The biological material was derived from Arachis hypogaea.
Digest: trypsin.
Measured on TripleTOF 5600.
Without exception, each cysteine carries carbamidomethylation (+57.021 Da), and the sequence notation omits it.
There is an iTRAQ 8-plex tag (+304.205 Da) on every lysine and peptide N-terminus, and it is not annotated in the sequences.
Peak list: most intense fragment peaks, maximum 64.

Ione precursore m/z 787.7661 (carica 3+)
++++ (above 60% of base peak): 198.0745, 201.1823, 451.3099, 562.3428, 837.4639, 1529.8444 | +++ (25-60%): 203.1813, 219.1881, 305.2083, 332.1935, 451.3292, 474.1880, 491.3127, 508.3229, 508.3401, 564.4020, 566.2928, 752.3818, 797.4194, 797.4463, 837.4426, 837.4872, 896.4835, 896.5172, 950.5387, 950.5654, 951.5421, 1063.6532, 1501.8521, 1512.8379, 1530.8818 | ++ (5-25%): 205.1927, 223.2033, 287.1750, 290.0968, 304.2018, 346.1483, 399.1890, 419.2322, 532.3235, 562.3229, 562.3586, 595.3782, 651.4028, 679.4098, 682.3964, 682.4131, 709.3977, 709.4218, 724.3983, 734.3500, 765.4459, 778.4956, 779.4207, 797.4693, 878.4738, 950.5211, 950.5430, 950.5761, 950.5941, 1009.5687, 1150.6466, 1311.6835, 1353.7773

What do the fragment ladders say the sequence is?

The 3+ precursor ion, m/z 787.7661, has neutral mass 2360.276 Da.

y ions in order from the C-terminus, measured from water plus a proton (19.018):
y1 451.3099: +432.2921 = K(+304.21)
y2 508.3401: +57.0302 = G
y3 595.3782: +87.0381 = S
y4 682.3964: +87.0182 = S
y5 797.4194: +115.0230 = D
y6 896.4835: +99.0641 = V
y7 1009.5687: +113.0852 = L/I
Gap between the last y ion and the whole peptide (MH+): 1351.72 = an unassigned stretch

We read the b series from the N-terminus, starting from a proton (1.007):
b2 491.3127: +490.3054 = tentatively S + V, after taking off the terminal +304.21, order unknown
b3 562.3428: +71.0301 = A
b4 709.4218: +147.0790 = F
b5 837.4872: +128.0654 = Q
b6 950.5654: +113.0782 = L/I
b7 1063.6532: +113.0878 = L/I

Between the cleavages of b 1063.6532 and y 1009.5687, by the precursor mass: 289.07 = tentatively C(+57.02) + E, order unknown

These singly charged ions give only part of the sequence: [gap 490.3054]AFQLL[gap 289.07]LVDSSGK. Each L may be isoleucine.

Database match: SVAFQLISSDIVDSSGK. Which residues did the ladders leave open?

The gap of 490.3054 is (+304.21)-SV, calculated 490.306.
The gap of 289.07 is SSD, calculated 289.091.
Whole peptide: calculated 2360.305 Da, measured 2360.276.

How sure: confident, 99%
Peak identities: 451.3099 is y1 | 508.3401 is y2 | 595.3782 is y3 | 682.3964 is y4 | 797.4194 is y5 | 896.4835 is y6 | 1009.5687 is y7 | 491.3127 is b2 | 562.3428 is b3 | 709.4218 is b4 | 837.4872 is b5 | 950.5654 is b6 | 1063.6532 is b7 | 779.4207 is y5-H2O | 878.4738 is y6-H2O | 290.0968 is internal SSD